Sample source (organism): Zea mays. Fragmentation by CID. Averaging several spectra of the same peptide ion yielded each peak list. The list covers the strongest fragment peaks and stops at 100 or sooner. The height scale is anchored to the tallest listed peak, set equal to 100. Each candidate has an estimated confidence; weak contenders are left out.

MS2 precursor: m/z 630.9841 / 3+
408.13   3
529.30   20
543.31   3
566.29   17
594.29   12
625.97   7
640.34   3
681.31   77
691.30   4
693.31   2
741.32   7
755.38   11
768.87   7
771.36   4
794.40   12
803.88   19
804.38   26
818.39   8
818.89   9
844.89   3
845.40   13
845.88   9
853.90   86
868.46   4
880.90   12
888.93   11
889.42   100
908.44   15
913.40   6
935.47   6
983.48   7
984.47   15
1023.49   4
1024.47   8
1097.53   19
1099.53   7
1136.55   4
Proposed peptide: IAAMRPDIDNIDEYVR
How sure: 0.99
Mods: none; Elemental formula: C81H131N23O27S; Calculated monoisotopic mass: 1889.9305 Da; Bonds covered: 10 of 15; Residues whose order the peaks leave open: M4-R5, P6-D7, E13-R16
Identified fragments:
internal DEY 408.13
b5 543.31
y4 566.29
y5 681.31
b7 755.38
y6 794.40
y13 2+ 818.39
y13 2+ M+1 818.89
y14-H2O 2+ 844.89
y14-NH3 2+ 845.40
y14 2+ 853.90
b8 868.46
y15-NH3 2+ 880.90
y15 2+ 889.42
y7 908.44
b9 983.48
b10 1097.53
y9 1136.55